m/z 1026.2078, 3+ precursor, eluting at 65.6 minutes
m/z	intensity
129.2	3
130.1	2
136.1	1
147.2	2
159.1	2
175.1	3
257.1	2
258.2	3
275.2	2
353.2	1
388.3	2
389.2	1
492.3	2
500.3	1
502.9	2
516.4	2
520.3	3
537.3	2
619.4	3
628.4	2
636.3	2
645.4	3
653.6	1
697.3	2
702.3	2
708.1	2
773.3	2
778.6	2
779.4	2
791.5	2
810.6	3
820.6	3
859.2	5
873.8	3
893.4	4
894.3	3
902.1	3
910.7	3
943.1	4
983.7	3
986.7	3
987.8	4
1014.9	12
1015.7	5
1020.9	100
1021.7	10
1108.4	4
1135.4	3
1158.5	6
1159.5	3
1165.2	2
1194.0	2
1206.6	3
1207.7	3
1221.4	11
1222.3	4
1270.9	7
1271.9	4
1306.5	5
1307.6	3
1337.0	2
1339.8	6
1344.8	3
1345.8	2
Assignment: QGTLHVGDEIREINGISVANQTVEQLQK (0.90)
Error: +2.2 ppm | Matched intensity: 18% | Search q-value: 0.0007 | Observed mass: 3075.602 Da | Residues the ladder does not order: Q1-H5, G7-D8, E9-R11, E12-G15, V18-V23, E24-L26
Matched peaks: 147.2 (y1), 258.2 (y2-NH3), 275.2 (y2), 520.3 (b5-NH3), 537.3 (b5), 628.4 (y5-NH3), 636.3 (b6), 645.4 (y5), 810.6 (b15(2+)), 910.7 (b17(2+)), 1135.4 (y20(2+)), 1206.6 (b11), 1221.4 (y22(2+)), 1270.9 (y23(2+)), 1344.8 (y12), 1345.8 (y12 13C)

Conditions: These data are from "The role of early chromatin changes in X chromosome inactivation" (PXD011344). The sample material stems from Mus musculus. Conditions of this sample: strain: TX1072 female embryonic stem cell line or derived clone; material: embryonic stem cell nuclear extract; extract: anti-FLAG immunoprecipitation, on-bead digest. Proteolytic enzyme: trypsin. Run on Orbitrap Fusion, fragmented with HCD. Fragment masses are of low resolution, good to about 0.5 m/z.